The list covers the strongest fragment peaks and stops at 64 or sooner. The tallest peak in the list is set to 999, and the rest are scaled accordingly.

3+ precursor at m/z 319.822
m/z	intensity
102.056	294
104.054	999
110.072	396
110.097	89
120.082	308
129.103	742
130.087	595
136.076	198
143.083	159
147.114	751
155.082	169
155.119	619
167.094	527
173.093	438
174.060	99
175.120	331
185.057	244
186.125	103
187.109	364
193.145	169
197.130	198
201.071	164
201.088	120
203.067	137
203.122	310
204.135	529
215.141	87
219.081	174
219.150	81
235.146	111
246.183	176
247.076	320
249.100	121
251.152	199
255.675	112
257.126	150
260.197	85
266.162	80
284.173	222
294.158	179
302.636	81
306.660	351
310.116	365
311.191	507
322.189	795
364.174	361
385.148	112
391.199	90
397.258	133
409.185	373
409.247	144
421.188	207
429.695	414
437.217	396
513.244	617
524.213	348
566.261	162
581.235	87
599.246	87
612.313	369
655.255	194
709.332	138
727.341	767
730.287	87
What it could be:
- VMDVNDHK (confidence 99%)
Molecular formula: C39H64N12O14S
Calculated mass: 956.4386 Da
Matched intensity: 40%
Cleavages seen: 6 of 7
Organism: Homo sapiens
Interpreted peaks: 147.114: y1+, 284.173: y2+, 513.244: y4+, 257.126: y4++, 612.313: y5+, 306.660: y5++, 727.341: y6+, 364.174: y6++, 429.695: y7++, 129.103: y1-H2O+, 130.087: y1-NH3+, 266.162: y2-H2O+, 709.332: y6-H2O+, 203.122: a2+, 104.054: immonium M, 110.072: immonium H

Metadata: Source organism: Homo sapiens. Conditions of this sample: material: saliva; clinical group: healthy; fraction: 7. Cleavage enzyme: trypsin. Peptides were fragmented with HCD.